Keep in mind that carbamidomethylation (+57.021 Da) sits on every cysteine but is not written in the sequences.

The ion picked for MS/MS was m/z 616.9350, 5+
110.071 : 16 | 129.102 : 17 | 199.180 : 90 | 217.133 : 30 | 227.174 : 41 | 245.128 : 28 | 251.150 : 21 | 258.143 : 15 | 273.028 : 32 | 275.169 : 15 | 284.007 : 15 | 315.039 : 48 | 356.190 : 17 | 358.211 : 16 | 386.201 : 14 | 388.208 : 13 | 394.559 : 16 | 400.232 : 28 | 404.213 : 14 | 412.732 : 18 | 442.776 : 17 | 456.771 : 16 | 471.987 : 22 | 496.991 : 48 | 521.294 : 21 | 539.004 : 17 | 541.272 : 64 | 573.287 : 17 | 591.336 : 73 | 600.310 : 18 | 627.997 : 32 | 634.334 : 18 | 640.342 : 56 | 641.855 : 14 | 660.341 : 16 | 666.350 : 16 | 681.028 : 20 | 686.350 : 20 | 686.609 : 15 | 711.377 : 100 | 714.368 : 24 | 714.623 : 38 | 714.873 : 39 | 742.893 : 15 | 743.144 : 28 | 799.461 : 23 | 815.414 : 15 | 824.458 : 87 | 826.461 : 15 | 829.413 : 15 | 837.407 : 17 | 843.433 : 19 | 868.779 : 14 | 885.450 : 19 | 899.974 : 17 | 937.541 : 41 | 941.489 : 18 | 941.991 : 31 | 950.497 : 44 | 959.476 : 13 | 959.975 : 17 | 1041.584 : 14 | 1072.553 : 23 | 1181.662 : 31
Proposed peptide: LLLHHANIESANKDELTPFLLAVHEQK
Assignment confidence: 99%
Mods: none
Molecular formula: C139H222N38O41
Theoretical neutral mass: 3079.6455 Da
Mass error: -2.2 ppm
Backbone bonds with an ion: 17 of 26
Protein match: Putative ankyrin repeat domain-containing protein 26-like protein (ANKRD26P1, Q6NSI1)
Location: 168-194
Organism: Homo sapiens
Identified fragments: immonium H = 110.071, y1-H2O+ = 129.102, a2+ = 199.180, int PF-CO = 217.133, b2+ = 227.174, int PF = 245.128, int LH = 251.150, y2-NH3+ = 258.143, y2+ = 275.169, y6++ = 356.190, int PFL = 358.211, y3-H2O+ = 386.201, int LHH = 388.208, y10+++ = 394.559, b7++ = 400.232, y3+ = 404.213, y7++ = 412.732, b8++ = 456.771, b9++ = 521.294, y4+ = 541.272, y10++ = 591.336, b16+++ = 600.310, y16+++ = 627.997, y5+ = 640.342, y11++ = 641.855, b18+++ = 666.350, y6+ = 711.377, b7+ = 799.461, y7+ = 824.458, b15++ = 843.433, y23+++ = 868.779, b16++ = 899.974, y8+ = 937.541, y16++ = 941.489, b17-NH3++ = 941.991, b17++ = 950.497, b9+ = 1041.584, b19++ = 1072.553, y10+ = 1181.662

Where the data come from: Sample species: Homo sapiens. Protease: trypsin. Fragmentation was carried out by HCD.